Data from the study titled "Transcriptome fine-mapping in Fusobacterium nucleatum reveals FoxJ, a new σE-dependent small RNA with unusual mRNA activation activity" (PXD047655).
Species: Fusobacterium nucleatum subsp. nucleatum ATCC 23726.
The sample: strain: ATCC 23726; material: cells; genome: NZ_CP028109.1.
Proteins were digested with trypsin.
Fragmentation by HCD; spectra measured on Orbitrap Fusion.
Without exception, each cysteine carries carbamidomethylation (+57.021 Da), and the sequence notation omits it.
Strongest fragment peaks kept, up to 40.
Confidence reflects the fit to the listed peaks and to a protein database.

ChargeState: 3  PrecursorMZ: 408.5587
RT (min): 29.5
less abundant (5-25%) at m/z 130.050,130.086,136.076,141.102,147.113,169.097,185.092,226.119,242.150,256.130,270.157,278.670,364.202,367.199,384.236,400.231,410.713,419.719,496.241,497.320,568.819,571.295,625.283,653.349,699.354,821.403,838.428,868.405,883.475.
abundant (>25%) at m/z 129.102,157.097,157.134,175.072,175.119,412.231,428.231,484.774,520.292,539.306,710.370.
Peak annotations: 175.119: y1+, 278.670: y4++, 364.202: y6++, 428.231: y7++, 484.774: y8++, 520.292: y9++, 568.819: y10++, 185.092: b2+, 256.130: b3+, 539.306: y4-NH3+, 270.157: y4-NH3++, 653.349: y5-NH3+, 710.370: y6-NH3+, 838.428: y7-NH3+, 419.719: y7-NH3++, 157.097: a2+, 141.102: PA-CO internal, 169.097: PA internal, 226.119: PQ internal, 242.150: LQ internal
First choice: SPALQGNPQRR
How sure: almost certain
Modified residues: none
Elemental formula: C50H86N20O16
Monoisotopic mass: 1222.6531 Da
Mass error: +1.0 ppm
Share of listed intensity explained: 59%
Organism: Fusobacterium nucleatum
Measured neutral mass: 1222.654 Da
Order not fixed by the main ion series: G6-N7, P8-R10